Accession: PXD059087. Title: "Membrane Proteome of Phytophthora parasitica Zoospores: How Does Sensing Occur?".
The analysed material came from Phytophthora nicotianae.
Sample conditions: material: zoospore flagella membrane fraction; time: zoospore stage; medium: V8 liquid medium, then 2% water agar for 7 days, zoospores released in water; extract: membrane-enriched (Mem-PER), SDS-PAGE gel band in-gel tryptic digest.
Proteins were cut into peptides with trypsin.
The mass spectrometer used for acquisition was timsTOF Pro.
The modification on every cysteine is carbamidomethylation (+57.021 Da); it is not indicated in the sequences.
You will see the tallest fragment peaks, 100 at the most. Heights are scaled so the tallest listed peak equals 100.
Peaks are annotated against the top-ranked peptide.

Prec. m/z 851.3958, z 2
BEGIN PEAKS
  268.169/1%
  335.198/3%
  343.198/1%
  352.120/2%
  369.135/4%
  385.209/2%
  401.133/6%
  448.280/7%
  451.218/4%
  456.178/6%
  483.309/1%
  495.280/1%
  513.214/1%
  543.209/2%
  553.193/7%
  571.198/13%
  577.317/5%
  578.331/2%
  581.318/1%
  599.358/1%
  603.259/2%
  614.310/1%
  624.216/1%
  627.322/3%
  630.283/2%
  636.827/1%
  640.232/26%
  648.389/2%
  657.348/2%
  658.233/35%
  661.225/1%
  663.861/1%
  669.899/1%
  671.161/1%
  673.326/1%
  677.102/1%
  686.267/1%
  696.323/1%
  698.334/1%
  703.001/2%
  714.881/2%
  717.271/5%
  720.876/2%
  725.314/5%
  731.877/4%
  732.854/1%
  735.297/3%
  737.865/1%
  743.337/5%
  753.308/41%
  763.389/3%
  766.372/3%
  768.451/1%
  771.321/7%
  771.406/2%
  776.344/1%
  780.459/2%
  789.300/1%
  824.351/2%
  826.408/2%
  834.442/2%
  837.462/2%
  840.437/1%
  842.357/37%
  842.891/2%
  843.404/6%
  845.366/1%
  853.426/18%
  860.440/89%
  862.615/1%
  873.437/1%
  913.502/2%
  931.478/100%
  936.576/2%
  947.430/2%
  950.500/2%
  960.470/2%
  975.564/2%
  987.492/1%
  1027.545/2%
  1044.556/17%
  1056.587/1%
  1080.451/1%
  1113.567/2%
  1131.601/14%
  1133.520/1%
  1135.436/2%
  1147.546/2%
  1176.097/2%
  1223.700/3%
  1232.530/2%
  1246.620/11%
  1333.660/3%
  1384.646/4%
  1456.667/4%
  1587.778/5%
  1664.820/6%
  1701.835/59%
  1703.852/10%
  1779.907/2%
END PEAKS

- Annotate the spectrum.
  y3 = 335.198, b3-NH3 = 352.120, b3 = 369.135, y4 = 448.280, b4 = 456.178, a5 = 543.209, b5-H2O = 553.193, b5 = 571.198, y5 = 577.317, b6-H2O = 640.232, b6 = 658.233, b7-H2O = 753.308, y7 = 763.389, b7 = 771.321, b8-H2O = 824.351, b8 = 842.357, p-NH3++ = 842.891, y8-NH3 = 843.404, y8 = 860.440, y9 = 931.478, y10-NH3 = 1027.545, y10 = 1044.556, y11-H2O = 1113.567, y11 = 1131.601, y12 = 1246.620, y13 = 1333.660

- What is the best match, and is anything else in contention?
  1. [Gln->pyro-Glu]-QQESDSIAPDAELTSK: 99%

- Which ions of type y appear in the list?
  y3, y4, y5, y7, y8, y9, y10, y11, y12 and y13.

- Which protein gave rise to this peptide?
  MOTHER of FT and TF 1 protein (AM587_10016224, A0A0W8BV30), residues 622 to 637 (not unique: other genes encoding it, 1).

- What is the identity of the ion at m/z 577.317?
  The signal at m/z 577.317 corresponds to y5, namely the last 5 residues (ELTSK), charge 1+.